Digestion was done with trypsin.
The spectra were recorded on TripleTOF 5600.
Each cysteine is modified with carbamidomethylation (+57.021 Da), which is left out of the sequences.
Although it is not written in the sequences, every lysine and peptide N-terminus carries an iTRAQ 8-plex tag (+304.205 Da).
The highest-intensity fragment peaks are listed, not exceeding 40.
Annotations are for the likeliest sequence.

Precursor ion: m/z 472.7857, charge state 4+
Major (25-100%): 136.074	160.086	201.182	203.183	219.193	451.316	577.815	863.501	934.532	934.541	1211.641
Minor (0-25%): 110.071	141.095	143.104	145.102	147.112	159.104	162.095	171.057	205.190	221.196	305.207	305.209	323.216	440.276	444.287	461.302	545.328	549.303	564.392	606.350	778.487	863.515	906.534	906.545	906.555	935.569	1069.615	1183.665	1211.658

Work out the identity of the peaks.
[(451.316, "y1 +K"), (863.501, "b5"), (934.541, "b6 +A"), (549.303, "b7^2 +Y"), (577.815, "b8^2 +G"), (1211.641, "b9 +G"), (545.328, "b2-17"), (906.545, "a6"), (136.074, "imm. Y"), (305.209, "tag ion")]

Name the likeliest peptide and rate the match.
RTPFGAYGGLLK
Confidence: confident, 99%
Runners-up: none found